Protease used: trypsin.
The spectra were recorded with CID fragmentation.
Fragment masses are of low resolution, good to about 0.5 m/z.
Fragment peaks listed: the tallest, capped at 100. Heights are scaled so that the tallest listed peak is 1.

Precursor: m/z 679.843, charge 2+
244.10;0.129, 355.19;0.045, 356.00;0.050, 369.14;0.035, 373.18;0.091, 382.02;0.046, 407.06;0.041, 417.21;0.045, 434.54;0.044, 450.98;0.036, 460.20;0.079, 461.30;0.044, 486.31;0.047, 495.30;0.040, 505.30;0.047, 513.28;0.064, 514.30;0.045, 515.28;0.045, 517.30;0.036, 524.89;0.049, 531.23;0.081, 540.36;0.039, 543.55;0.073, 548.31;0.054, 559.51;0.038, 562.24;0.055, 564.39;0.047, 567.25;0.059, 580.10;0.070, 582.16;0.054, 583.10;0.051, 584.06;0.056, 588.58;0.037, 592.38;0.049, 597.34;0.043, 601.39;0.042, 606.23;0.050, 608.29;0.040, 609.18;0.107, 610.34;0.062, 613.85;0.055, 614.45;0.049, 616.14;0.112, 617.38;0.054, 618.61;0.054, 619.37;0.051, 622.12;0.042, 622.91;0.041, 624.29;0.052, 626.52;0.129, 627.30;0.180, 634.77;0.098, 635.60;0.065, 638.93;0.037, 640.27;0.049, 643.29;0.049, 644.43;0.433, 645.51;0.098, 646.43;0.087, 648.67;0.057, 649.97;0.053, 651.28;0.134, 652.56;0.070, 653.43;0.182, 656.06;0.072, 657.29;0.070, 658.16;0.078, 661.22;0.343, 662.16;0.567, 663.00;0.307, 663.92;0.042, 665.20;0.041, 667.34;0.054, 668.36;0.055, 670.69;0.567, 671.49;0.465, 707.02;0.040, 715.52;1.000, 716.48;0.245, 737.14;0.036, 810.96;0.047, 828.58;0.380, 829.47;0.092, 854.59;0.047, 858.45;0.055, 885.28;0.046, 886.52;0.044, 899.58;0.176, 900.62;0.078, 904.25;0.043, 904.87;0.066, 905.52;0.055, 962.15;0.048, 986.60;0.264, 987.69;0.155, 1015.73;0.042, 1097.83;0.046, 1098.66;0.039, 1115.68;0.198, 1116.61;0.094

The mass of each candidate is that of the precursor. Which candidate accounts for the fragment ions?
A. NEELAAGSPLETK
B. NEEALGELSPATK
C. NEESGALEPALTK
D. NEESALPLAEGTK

D
The number of matched b and y ions is 6 for A, 7 for B, 10 for C and 15 for D.

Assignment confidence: 99%
Interpreted peaks: 715.52: y7 | 670.69: precursor-H2O 2+ | 644.43: b6 | 828.58: y8 | 986.60: y10 | 716.48: y7 isotope | 1115.68: y11 | 627.30: b6-NH3 | 899.58: y9 | 987.69: y10 isotope | 244.10: b2 | 645.51: b6 isotope | 1116.61: y11 isotope | 829.47: y8 isotope | 373.18: b3 | 531.23: b5 | 460.20: b4 | 900.62: y9 isotope | 513.28: b5-H2O | 505.30: y5 | 355.19: b3-H2O | 601.39: y6-NH3